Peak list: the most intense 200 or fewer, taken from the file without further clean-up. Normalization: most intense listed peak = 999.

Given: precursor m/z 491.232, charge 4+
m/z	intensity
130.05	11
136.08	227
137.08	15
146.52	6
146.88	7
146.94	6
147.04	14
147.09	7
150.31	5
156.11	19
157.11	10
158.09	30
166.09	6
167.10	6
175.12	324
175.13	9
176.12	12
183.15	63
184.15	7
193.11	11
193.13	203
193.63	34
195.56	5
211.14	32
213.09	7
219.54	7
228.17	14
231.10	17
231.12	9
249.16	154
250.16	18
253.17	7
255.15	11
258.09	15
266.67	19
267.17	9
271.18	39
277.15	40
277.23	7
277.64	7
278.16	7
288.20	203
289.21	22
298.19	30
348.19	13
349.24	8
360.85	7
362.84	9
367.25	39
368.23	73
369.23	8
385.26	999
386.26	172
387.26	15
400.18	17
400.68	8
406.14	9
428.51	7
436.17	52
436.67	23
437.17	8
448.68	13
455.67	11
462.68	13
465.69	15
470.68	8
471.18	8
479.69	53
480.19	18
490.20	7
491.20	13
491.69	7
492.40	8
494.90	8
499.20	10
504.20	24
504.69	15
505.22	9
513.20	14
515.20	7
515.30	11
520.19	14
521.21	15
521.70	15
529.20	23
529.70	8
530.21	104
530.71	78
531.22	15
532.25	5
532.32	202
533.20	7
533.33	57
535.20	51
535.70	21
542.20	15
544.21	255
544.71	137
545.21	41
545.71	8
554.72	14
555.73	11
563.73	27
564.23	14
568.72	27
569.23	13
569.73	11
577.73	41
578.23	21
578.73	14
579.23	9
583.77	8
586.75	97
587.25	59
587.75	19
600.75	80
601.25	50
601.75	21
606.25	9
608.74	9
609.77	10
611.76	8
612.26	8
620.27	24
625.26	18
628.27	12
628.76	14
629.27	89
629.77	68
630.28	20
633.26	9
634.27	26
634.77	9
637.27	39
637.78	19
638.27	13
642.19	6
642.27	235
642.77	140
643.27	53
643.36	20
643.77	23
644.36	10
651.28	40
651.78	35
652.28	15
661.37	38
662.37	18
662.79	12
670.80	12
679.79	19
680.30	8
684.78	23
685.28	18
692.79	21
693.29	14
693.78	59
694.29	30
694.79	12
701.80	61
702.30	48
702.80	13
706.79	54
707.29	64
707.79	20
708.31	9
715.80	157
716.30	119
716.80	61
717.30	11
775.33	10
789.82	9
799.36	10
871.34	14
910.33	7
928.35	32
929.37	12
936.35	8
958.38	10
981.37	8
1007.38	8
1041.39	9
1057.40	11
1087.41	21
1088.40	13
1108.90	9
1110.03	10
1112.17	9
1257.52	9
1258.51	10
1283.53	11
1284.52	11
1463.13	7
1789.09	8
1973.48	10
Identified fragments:
y1	175.12
y2	288.20
y3	385.26
y3++	193.13
y4	532.32
y4++	266.67
y5	661.37
b2	277.15
b3	348.19
b7	871.34
b8	958.38
b9	1087.41
y1-H2O	157.11
y1-NH3	158.09
y2-NH3	271.18
y3-H2O	367.25
y3-NH3	368.23
y4-NH3	515.30
y5-H2O	643.36
y13-NH3++	799.36
b11-H2O	1283.53
a2	249.16
internal-PL-CO	183.15
internal-PL	211.14
internal-TE-H2O	213.09
internal-TE	231.10
internal-PC[Carbamidomethyl]	258.09
imm(Y)	136.08
imm(Y) M+1	137.08
y1 M+1	176.12
internal-PL-CO M+1	184.15
y3++ M+1	193.63
a2 M+1	250.16
y4++ M+1	267.17
b2 M+1	278.16
y2 M+1	289.21
y3-NH3 M+1	369.23
y3 M+1	386.26
y3 M+2	387.26
y4 M+1	533.33
y5 M+1	662.37
b9 M+1	1088.40
b11-H2O M+1	1284.52
Sequences that fit:
  YIAPC[Carbamidomethyl]LDSELTEFPLR + a potassium ion in place of a proton (+37.956 Da) (site open), 0.90
Source protein: SPARC (Sparc, P07214)
Residues: 150-165

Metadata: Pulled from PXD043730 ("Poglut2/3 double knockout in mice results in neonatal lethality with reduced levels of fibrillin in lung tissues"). Sampled organism(s): Mus musculus. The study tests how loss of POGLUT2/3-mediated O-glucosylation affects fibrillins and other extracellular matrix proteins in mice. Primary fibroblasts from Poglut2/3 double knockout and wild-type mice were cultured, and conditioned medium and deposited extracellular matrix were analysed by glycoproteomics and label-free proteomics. The proteins underwent trypsin digestion. Instrument: Q Exactive (fragmentation by HCD).